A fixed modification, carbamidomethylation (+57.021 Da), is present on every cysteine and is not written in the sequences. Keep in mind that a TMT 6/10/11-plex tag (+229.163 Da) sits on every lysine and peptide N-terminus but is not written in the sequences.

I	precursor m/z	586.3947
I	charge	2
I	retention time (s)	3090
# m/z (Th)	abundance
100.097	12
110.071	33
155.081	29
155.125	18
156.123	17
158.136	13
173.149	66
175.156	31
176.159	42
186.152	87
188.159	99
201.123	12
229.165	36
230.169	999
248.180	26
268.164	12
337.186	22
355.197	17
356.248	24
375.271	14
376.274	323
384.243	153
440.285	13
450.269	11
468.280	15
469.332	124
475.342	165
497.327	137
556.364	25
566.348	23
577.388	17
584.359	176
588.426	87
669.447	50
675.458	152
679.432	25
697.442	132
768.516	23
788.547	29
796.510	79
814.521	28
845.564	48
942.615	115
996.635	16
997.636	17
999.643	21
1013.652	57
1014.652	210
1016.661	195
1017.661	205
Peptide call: PGLSLVK
Conf.: high
Modified residues: only the fixed ones; Monoisotopic mass: 1170.7742 Da; Share of listed intensity explained: 65%; Backbone bonds with an ion: 6 of 6; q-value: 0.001; Species: Homo sapiens
Assigned peaks:
cleaved tag: 230.169
a2: 356.248
y1: 376.274
b2: 384.243
a3: 469.332
y2: 475.342
b3: 497.327
a4: 556.364
b4-H2O: 566.348
prec-H2O 2+: 577.388
b4: 584.359
y3: 588.426
a5: 669.447
y4: 675.458
b5-H2O: 679.432
b5: 697.442
a6: 768.516
y5: 788.547
b6: 796.510
y6: 845.564

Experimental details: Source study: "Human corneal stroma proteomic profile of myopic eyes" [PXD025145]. Material from Homo sapiens was analysed. Enzymatic digestion was performed using trypsin. MS/MS on Q Exactive, fragmentation by HCD.